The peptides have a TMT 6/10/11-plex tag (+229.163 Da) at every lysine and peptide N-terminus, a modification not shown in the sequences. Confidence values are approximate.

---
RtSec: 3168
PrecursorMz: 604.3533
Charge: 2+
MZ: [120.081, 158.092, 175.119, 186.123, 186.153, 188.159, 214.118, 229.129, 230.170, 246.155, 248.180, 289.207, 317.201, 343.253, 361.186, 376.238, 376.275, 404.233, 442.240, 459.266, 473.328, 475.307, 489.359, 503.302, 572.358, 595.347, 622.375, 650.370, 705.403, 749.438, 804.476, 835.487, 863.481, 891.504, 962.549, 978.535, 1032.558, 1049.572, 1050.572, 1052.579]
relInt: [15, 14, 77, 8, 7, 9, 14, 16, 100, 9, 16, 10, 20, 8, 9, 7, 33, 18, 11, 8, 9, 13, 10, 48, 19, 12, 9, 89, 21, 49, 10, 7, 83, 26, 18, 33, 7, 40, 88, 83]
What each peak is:
175.119: y1+ +R
246.155: y2+ +A
459.266: y4+ +NV
705.403: y6+ +FV
804.476: y7+ +V
891.504: y8+ +S
317.201: b1+ +S
404.233: b2+ +S
503.302: b3+ +V
650.370: b4+ +F
749.438: b5+ +V
863.481: b6+ +N
962.549: b7+ +V
158.092: y1-NH3+
229.129: y2-NH3+
442.240: y4-NH3+
289.207: a1+
376.238: a2+
475.307: a3+
622.375: a4+
835.487: a6+
595.347: precursor-H2O++
186.123: internal VN-CO
214.118: internal VN
361.186: internal FVN
120.081: immonium F
230.170: tag ion
Assignment: SSVFVNVAR
Confidence: high
Theoretical neutral mass: 1206.6924 Da
Share of listed intensity explained: 67%
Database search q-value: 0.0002
Protein: Glyoxylate reductase/hydroxypyruvate reductase (CCG31673, Q9VII9)
Position in protein: 236-244
Neutral mass: 1206.692 Da
Stretches of unproven order: none

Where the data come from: The sample material stems from Drosophila melanogaster. Sample conditions: run type: fraction series; strain: w1118; material: thorax (skeletal muscle), male; mixed conditions: age 1 week and 8 weeks; fraction: 1. Digestion was done with trypsin. Precursors were fragmented using HCD; instrument: Orbitrap Fusion.